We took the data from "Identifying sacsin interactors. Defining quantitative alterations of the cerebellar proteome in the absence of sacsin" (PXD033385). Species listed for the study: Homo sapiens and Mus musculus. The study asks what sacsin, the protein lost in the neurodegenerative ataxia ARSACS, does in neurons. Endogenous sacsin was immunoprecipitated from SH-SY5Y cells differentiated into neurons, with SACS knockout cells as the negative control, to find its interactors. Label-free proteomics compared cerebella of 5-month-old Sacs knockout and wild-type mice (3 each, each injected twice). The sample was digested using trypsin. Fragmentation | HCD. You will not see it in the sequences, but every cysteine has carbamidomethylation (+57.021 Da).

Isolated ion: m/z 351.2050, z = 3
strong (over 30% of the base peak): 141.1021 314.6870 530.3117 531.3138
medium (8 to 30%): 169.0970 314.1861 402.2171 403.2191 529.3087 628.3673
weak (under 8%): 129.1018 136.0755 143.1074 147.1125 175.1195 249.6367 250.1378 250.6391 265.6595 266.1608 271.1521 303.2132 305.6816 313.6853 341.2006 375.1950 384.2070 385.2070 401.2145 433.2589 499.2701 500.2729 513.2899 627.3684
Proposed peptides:
- TPARPPERK - fairly confident
Theoretical neutral mass: 1050.5934 Da
Precursor mass error: -0.2 ppm
Bonds covered: 4 of 8
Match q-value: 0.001
Species: Mus musculus
Observed mass: 1050.593 Da
Residues whose order the peaks leave open: T1-R4, P6-E7
Ions assigned: 147.1125 -> y1+, 303.2132 -> y2+, 529.3087 -> y4+, 313.6853 -> y5++, 129.1018 -> y1-H2O+